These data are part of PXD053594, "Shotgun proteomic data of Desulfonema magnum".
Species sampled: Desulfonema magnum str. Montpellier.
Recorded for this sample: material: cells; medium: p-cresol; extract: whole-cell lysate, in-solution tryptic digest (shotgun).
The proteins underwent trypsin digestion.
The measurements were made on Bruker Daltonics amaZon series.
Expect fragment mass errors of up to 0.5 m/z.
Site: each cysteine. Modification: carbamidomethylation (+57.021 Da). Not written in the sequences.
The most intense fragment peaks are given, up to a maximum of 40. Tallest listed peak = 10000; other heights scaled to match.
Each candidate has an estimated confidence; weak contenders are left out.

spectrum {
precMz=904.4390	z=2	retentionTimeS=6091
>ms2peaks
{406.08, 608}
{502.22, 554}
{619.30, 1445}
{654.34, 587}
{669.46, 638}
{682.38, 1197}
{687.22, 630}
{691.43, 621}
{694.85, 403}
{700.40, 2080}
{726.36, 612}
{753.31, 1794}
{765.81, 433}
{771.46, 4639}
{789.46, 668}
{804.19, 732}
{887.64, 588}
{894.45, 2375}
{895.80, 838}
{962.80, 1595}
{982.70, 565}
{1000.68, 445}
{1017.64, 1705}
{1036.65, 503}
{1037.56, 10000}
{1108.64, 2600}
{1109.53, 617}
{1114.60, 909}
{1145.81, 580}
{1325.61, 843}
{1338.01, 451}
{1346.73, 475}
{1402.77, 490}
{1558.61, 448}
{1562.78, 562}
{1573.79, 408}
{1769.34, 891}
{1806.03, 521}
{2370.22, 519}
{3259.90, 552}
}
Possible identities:
- VTGVEDVAPNYGSLCVK | 99%
Modified residues: only the fixed ones
Chemical formula: C78H126N20O27S
Error: -10.4 ppm
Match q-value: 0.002
Protein: Formate dehydrogenase domain-containing protein (dnm_034440, A0A975BL60)
Order not shown by the fragments: V1-V4, E5-V7, P9-N10, Y11-L14, V16-K17
Labelled peaks: y3 at 406.08, y9 at 1037.56, y10 at 1108.64, y13 2+ at 726.36, b7 at 700.40, b8 at 771.46, b10 at 982.70, b14 at 1402.77, b15 at 1562.78, y4-NH3 at 502.22, b7-H2O at 682.38, b8-H2O at 753.31, prec-H2O 2+ at 895.80, y10 M+1 at 1109.53